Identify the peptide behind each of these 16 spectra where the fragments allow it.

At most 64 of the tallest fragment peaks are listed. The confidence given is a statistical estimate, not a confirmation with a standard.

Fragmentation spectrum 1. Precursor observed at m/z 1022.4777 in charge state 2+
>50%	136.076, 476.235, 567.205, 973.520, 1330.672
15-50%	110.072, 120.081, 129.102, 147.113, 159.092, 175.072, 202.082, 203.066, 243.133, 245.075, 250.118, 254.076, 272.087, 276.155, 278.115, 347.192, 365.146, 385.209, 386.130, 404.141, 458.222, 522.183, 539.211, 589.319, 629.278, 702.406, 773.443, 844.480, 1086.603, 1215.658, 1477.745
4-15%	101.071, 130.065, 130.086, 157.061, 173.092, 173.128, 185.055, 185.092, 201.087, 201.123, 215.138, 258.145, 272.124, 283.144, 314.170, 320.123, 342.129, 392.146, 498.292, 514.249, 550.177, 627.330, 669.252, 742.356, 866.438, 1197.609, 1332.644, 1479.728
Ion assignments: 147.113 y1 | 276.155 y2 | 347.192 y3 | 476.235 y4 | 589.319 y5 | 702.406 y6 | 773.443 y7 | 844.480 y8 | 973.520 y9 | 1086.603 y10 | 1215.658 y11 | 1330.672 y12 | 1477.745 y13 | 203.066 b2 | 404.141 b4 | 567.205 b5 | 129.102 y1-18 | 130.086 y1-17 | 258.145 y2-18 | 458.222 y4-18 | 185.055 b2-18 | 272.087 b3-18 | 386.130 b4-18 | 550.177 b5-17 | 175.072 a2 | 539.211 a5 | 173.092 int. EA-28 | 201.087 int. EA | 202.082 int. SN | 215.138 int. EI-28 | 243.133 int. EI | 245.075 int. DE | 250.118 int. NY-28 | 272.124 int. EAA | 278.115 int. NY | 314.170 int. IEA | 365.146 int. SNY | 385.209 int. IEAA | 392.146 int. FDE | 120.081 imm F | 136.076 imm Y
Top candidate: DSSNYFDEIEAALLEAEK, probability 99%
Formula: C89H134N20O35 | Share of listed intensity explained: 78% | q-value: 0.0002 | From protein: Survival of motor neuron-related-splicing factor 30 (Spf30, Q95RI7) | Location: 67-84 | Protein's organism: Drosophila melanogaster

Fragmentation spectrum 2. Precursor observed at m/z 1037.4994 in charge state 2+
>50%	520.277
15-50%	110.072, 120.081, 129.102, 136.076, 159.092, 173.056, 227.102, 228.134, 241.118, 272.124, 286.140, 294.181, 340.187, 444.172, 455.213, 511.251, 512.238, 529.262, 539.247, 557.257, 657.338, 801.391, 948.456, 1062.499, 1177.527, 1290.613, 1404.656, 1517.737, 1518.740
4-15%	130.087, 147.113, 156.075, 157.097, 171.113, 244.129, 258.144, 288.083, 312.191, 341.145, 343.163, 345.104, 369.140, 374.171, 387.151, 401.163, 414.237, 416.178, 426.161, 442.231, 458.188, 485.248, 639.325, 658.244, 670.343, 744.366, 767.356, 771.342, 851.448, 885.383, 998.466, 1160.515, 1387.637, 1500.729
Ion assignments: 147.113 y1 | 294.181 y2 | 520.277 y4 | 657.338 y5 | 744.366 y6 | 801.391 y7 | 948.456 y8 | 1062.499 y9 | 1177.527 y10 | 1290.613 y11 | 1404.656 y12 | 1517.737 y13 | 173.056 b2 | 272.124 b3 | 387.151 b4 | 444.172 b5 | 557.257 b6 | 670.343 b7 | 129.102 y1-18 | 130.087 y1-17 | 639.325 y5-18 | 1387.637 y12-17 | 369.140 b4-18 | 426.161 b5-18 | 539.247 b6-18 | 767.356 b8-17 | 244.129 a3 | 416.178 a5 | 529.262 a6 | 157.097 int. GV | 171.113 int. GL | 227.102 int. PE | 228.134 int. LN | 286.140 int. DGL | 343.163 int. NLD | 374.171 int. PEF | 110.072 imm H | 120.081 imm F | 1518.740 y13 isotope
Top candidate: DGVDGLLNLDNFGSHPEFK, probability 99%
Formula: C92H136N24O31 | Share of listed intensity explained: 73% | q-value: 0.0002 | From protein: Nuclear RNA export factor 2 (nxf2, Q9VV73) | Location: 154-172 | Protein's organism: Drosophila melanogaster

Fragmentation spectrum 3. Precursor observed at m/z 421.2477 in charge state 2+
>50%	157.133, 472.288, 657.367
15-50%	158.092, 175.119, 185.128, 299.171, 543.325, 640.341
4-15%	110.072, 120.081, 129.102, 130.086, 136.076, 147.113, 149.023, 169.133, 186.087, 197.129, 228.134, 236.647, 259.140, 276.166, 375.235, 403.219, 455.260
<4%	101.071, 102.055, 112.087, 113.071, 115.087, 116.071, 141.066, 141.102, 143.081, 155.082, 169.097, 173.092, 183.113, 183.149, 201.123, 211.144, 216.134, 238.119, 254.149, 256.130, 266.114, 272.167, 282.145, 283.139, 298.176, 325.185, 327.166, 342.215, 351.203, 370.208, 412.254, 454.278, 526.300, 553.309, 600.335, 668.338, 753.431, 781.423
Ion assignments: 175.119 y1 | 272.167 y2 | 543.325 y5 | 299.171 b4 | 412.254 b5 | 158.092 y1-17 | 526.300 y5-17 | 101.071 a2 | 112.087 imm R-17
Top candidate: GAIGLTGPR, probability 60%

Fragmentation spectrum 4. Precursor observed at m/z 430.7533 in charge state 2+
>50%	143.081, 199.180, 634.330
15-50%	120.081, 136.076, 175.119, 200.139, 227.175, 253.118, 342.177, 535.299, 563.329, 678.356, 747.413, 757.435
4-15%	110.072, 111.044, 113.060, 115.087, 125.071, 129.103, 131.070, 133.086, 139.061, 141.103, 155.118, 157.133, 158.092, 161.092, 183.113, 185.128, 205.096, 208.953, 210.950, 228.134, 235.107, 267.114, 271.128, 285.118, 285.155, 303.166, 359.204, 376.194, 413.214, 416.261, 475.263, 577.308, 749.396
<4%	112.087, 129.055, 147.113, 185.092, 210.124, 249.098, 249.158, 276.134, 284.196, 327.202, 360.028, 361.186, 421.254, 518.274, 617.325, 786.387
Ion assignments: 175.119 y1 | 359.204 y3 | 577.308 y5 | 634.330 y6 | 747.413 y7 | 227.175 b2 | 284.196 b3 | 158.092 y1-17 | 342.177 y3-17 | 413.214 y4-17 | 199.180 a2 | 276.134 int. GFA | 112.087 imm R-17 | 120.081 imm F
Top candidate: LLGFAPSR, probability 75%

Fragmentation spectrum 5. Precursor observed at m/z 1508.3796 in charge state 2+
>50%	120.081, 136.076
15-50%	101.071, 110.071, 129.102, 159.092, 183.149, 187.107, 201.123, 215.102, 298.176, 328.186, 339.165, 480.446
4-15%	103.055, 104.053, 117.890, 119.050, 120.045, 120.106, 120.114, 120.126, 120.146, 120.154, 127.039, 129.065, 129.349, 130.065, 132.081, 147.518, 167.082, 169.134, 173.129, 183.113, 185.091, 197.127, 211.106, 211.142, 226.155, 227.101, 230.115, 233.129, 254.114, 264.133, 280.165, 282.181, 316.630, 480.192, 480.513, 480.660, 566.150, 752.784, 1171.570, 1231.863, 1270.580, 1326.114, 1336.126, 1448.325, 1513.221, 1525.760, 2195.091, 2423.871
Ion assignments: no assignments
Top candidate: no reliable match

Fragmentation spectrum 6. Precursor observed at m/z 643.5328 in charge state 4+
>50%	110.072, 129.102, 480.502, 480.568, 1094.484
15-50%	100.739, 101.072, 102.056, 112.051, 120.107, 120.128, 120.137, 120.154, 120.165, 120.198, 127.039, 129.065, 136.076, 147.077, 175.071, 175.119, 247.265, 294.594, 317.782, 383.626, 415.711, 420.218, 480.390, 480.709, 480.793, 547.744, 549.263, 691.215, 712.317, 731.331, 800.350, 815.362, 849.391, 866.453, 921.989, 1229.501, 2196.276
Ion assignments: no assignments
Top candidate: unknown

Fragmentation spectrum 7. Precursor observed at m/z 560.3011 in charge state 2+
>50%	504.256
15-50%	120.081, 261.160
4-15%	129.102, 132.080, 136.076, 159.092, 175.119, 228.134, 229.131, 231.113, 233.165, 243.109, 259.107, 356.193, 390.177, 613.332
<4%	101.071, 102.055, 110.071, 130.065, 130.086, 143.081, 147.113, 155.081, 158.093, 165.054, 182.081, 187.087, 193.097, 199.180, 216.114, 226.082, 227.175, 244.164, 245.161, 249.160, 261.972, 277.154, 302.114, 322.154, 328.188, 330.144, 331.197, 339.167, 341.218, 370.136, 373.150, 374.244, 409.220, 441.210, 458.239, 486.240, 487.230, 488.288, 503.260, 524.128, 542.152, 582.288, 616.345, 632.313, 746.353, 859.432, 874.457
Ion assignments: 147.113 y1 | 261.160 y2 | 503.260 b4 | 859.432 b7 | 129.102 y1-18 | 130.086 y1-17 | 259.107 b2-17 | 486.240 b4-17
Top candidate: KM[+15.9949]INNNKNK, probability 25%

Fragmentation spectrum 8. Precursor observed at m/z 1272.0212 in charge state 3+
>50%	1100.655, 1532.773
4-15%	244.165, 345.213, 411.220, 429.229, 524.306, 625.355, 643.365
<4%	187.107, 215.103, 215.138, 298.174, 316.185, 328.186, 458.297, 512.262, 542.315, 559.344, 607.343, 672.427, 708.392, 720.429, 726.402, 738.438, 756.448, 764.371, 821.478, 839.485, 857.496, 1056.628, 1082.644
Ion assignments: no assignments
Top candidate: not identified

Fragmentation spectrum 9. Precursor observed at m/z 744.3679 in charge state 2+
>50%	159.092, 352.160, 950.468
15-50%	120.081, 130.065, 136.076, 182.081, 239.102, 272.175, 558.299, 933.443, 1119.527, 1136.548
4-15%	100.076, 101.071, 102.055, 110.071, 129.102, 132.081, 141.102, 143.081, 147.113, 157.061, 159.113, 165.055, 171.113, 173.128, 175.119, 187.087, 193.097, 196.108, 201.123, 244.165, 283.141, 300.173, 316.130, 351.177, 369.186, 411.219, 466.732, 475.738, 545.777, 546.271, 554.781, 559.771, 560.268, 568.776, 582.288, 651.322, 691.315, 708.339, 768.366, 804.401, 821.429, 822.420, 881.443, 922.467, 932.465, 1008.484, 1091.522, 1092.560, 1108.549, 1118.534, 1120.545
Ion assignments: no assignments
Top candidate: not identified

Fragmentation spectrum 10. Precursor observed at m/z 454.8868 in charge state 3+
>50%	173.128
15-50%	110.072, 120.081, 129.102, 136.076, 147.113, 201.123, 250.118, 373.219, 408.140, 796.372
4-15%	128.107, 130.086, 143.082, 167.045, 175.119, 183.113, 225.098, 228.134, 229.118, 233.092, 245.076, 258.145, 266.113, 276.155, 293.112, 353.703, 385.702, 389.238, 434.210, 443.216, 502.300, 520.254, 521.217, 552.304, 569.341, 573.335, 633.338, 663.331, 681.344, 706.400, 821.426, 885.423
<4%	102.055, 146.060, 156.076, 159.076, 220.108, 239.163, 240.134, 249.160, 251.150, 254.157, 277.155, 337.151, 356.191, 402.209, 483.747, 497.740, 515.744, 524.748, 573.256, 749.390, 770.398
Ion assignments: no assignments
Top candidate: not identified

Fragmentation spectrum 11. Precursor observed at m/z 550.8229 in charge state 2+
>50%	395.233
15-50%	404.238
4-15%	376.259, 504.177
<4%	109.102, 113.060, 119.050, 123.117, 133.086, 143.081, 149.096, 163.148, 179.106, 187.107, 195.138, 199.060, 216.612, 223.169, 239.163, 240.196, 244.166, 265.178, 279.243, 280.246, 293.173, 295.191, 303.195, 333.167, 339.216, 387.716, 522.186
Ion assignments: no assignments
Top candidate: none found

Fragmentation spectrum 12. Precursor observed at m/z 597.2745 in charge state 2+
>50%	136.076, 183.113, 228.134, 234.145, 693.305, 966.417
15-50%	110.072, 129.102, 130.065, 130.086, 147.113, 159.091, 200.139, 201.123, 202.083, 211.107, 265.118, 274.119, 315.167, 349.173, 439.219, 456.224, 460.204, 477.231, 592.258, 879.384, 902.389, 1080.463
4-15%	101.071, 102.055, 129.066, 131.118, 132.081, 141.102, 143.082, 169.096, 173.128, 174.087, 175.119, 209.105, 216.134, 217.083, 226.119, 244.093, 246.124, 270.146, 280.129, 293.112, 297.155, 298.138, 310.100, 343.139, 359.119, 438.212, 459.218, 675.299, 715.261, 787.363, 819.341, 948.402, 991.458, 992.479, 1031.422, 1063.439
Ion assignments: no assignments
Top candidate: unknown

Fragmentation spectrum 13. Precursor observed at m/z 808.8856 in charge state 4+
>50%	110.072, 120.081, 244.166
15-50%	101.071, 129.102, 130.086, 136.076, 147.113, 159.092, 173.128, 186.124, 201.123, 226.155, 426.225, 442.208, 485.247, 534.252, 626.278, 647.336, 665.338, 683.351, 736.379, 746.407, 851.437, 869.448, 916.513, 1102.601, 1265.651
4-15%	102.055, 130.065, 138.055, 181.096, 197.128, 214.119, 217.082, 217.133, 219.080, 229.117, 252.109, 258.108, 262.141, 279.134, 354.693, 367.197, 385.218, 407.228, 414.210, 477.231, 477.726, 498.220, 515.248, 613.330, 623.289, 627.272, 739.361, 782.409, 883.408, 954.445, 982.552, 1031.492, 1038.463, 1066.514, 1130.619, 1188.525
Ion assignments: no assignments
Top candidate: not identified

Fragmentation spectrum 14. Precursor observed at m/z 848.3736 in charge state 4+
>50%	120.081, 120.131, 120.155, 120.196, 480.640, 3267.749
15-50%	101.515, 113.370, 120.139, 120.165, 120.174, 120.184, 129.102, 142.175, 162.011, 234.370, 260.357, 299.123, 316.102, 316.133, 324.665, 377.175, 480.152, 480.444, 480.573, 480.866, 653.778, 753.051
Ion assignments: no assignments
Top candidate: not identified

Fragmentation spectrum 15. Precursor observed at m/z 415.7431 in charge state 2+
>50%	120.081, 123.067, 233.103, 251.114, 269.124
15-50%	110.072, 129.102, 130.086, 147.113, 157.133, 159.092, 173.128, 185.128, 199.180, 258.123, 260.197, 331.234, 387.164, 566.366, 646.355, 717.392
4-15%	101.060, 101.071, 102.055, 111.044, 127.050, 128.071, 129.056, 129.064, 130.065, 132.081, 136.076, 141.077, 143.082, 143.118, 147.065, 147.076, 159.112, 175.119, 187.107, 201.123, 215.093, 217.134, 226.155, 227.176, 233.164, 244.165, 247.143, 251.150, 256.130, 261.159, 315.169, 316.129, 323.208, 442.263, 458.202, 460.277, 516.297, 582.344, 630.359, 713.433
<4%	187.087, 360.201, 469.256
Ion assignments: 147.113 y1 | 260.197 y2 | 331.234 y3 | 460.277 y4 | 646.355 y5 | 717.392 y6 | 185.128 b2 | 129.102 y1-18 | 130.086 y1-17 | 442.263 y4-18 | 315.169 y5-17^2 | 157.133 a2 | 387.164 int. AWE | 458.202 int. AWEA | 102.055 imm E | 159.092 imm W
Top candidate: IAWEALK, probability 98%
Formula: C40H63N9O10 | Share of listed intensity explained: 32% | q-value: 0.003 | From protein: Pre-mRNA-splicing factor CWC22 homolog (ncm, Q9VJ87) | Location: 414-420 | Protein's organism: Drosophila melanogaster

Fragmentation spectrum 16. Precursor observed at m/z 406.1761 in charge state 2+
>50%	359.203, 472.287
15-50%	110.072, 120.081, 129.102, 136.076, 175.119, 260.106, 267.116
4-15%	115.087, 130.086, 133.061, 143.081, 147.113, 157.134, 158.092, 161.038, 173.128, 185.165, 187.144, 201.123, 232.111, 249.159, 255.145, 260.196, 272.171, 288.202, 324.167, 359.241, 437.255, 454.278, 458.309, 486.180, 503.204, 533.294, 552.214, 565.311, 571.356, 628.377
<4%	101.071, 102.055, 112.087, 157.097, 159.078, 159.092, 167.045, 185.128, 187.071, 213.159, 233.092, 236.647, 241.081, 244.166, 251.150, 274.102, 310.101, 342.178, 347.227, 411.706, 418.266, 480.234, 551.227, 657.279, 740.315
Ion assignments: 175.119 y1 | 272.171 y2 | 359.203 y3 | 159.078 b2 | 158.092 y1-17 | 255.145 y2-17 | 342.178 y3-17 | 112.087 imm R-17
Top candidate: ASM[+15.9949]M[+15.9949]SPR, probability 75%

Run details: Sample source (organism): Drosophila melanogaster. Proteins were subjected to digestion with trypsin. Acquired on Q Exactive with HCD.